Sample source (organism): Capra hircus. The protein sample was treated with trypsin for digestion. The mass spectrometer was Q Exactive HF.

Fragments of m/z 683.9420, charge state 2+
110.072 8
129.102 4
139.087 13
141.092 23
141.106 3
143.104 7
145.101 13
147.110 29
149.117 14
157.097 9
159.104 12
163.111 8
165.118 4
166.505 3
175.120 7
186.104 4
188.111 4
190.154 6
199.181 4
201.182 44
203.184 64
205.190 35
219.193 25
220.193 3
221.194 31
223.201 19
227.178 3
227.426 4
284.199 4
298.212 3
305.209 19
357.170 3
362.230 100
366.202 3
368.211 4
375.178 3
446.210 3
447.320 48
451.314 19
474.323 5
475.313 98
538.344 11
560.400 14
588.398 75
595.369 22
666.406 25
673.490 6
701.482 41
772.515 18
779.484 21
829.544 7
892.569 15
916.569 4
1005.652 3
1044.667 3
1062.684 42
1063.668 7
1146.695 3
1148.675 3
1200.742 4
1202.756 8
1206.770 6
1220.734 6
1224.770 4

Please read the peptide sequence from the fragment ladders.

The precursor is at m/z 683.9420, its charge is 2+, and its neutral mass is 1365.869 Da.

y ions read from the C-terminal end; the starting point is water plus a proton (19.018):
y1 451.314: +432.296 = K(+304.21)
y2 538.344: +87.030 = S
y3 595.369: +57.025 = G
y4 666.406: +71.037 = A
y5 779.484: +113.078 = L/I
y6 892.569: +113.085 = L/I
y7 1005.652: +113.083 = L/I
Mass difference, last y ion to MH+: 361.22 = G with the terminal +304.21

For the b series, read from the N-terminus and start from a proton (1.007):
b1 362.230: +361.223 = G with the terminal +304.21
b2 475.313: +113.083 = L/I
b3 588.398: +113.085 = L/I
b4 701.482: +113.084 = L/I
b5 772.515: +71.033 = A
b6 829.544: +57.029 = G
b7 916.569: +87.025 = S
Step from the last b ion to MH+ less water: 432.30 = K(+304.21)

The matching sequence is (itraq8)-GIILAGSK(itraq8), which has a calculated mass of 1365.881 Da. Note that the steps do not separate L from I.

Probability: 0.99
Peak assignments: 298.212 is int ILA, 305.209 is intact tag, 362.230 is b1, 447.320 is a2, 451.314 is y1, 475.313 is b2, 538.344 is y2, 560.400 is a3, 588.398 is b3, 595.369 is y3, 666.406 is y4, 673.490 is a4, 701.482 is b4, 772.515 is b5, 779.484 is y5, 829.544 is b6, 892.569 is y6, 916.569 is b7, 1005.652 is y7